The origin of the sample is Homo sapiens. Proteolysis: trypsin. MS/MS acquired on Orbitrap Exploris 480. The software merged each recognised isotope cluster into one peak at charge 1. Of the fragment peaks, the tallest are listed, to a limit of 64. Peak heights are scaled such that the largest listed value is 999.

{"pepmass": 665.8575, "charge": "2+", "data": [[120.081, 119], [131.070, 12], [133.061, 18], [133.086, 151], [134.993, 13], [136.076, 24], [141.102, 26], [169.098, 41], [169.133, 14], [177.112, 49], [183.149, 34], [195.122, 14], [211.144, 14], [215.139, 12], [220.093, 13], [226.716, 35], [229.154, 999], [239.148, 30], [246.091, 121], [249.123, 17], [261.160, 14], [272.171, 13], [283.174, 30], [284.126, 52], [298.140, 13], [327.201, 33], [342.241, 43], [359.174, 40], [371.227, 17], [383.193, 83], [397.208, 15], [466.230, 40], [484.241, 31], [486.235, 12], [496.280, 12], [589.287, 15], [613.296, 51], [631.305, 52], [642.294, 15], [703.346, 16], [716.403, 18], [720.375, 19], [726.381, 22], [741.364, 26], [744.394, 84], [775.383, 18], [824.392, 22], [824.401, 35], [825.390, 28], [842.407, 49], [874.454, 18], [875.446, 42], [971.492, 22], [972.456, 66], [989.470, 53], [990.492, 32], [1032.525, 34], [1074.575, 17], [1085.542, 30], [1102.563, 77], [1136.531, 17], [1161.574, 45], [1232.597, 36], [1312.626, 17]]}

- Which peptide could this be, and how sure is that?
  1) MNLPGEVTFLPL - 0.99

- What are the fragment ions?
  y2+ 229.154, b2+ 246.091, immonium F 120.081, PGEV internal 383.193, b10+ 1102.563, b9-NH3+ 972.456, b9+ 989.470, PGEVTF internal 631.305, PGE internal 284.126, b8+ 842.407, y3+ 342.241, b3+ 359.174, b8-H2O+ 824.401, PGEVT internal 484.241, b10-NH3+ 1085.542, b8-NH3+ 825.390, b7+ 741.364, TF internal 249.123, b6+ 642.294, LPGE internal 397.208, FL internal 261.160, y2-H2O+ 211.144